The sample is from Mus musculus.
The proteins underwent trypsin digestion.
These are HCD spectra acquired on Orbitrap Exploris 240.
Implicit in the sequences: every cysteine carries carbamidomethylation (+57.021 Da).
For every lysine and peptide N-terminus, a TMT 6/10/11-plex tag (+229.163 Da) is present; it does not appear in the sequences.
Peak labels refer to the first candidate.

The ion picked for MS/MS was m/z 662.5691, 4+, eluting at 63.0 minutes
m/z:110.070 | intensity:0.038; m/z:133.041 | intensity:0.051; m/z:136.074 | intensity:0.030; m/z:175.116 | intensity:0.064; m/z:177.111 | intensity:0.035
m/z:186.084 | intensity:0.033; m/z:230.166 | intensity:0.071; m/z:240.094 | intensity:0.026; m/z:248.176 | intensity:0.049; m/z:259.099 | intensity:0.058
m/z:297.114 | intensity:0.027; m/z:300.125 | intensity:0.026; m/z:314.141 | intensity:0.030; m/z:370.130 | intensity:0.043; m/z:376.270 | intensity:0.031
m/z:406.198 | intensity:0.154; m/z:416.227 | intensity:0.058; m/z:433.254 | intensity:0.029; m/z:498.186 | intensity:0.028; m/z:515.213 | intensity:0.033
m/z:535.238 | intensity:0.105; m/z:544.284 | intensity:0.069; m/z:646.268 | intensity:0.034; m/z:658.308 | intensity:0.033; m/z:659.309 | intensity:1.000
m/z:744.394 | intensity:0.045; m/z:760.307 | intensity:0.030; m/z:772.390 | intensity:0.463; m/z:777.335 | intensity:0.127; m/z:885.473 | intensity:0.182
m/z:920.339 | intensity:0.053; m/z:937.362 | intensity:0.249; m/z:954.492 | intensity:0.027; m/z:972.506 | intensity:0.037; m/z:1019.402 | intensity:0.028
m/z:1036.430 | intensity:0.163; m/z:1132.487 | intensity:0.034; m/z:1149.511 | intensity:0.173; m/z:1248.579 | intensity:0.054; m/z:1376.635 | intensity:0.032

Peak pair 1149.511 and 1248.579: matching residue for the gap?
Here the gap is 99.068, a match for valine (V) with its residue mass of 99.068.

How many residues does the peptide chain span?
22 amino acid residues.

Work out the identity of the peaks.
y1 (175.116), y4 (406.198), y5 (535.238), y7 (777.335), y8 (937.362), y9 (1036.430), y10 (1149.511), y11 (1248.579), y12 (1376.635), b2 (416.227), b3 (544.284), b4 (659.309), b5 (772.390), b6 (885.473), b7 (972.506), y6-NH3 (646.268), y7-NH3 (760.307), y8-NH3 (920.339), y9-NH3 (1019.402), y10-NH3 (1132.487), b7-H2O (954.492), a5 (744.394), parent-NH3 4+ (658.308), internal GQ (186.084), internal SNG (259.099), internal NGQ (300.125), internal GQQ (314.141), C(cam) immonium (133.041), intact tag (230.166)

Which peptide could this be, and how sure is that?
- GEQDLISNGQQVLVCNQEGSSR (almost certain)

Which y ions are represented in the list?
y1, y4, y5, y7, y8, y9, y10, y11 and y12.